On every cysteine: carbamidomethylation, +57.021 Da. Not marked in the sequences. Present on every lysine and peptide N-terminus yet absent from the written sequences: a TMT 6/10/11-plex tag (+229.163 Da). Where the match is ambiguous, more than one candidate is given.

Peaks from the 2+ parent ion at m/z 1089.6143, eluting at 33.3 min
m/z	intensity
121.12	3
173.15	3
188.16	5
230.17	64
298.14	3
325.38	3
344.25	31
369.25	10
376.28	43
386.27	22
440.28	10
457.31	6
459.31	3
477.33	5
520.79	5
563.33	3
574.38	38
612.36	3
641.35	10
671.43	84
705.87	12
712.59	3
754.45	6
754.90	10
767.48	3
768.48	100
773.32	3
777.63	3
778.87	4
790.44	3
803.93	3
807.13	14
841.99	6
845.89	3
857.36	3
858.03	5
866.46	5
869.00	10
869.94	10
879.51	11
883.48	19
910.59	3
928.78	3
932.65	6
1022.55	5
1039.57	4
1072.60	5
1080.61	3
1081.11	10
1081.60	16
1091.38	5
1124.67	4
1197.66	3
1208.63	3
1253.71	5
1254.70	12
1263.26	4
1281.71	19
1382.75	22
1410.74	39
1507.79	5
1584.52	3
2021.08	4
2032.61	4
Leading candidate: RAPAEEVGIEEPPPTK
Confidence in the match: 99%
Other candidates: none close
Calculated mass: 2177.2098 Da | Mass error: +2.0 ppm | Matched intensity: 70% | Backbone bonds with an ion: 11 of 15 | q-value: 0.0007 | Taxon: Mus musculus | Measured neutral mass: 2177.214 Da
Annotation: 230.17 tag ion | 298.14 int. PAE | 376.28 y1 | 386.27 b1 | 440.28 b2-NH3 | 457.31 b2 | 459.31 y2-H2O | 477.33 y2 | 574.38 y3 | 641.35 b10^2+ | 671.43 y4 | 705.87 b11^2+ | 754.45 b5 | 768.48 y5 | 803.93 y13-H2O^2+ | 866.46 b6-NH3 | 879.51 y6-H2O | 883.48 b6 | 1022.55 b8-NH3 | 1039.57 b8 | 1080.61 precursor-H2O^2+ | 1253.71 a10 | 1281.71 b10 | 1382.75 a11 | 1410.74 b11 | 1507.79 b12

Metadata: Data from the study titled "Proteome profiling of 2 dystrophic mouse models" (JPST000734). The sample was prepared from Mus musculus. Digestion protease: trypsin. Fragment spectra were generated by HCD and measured on Q Exactive.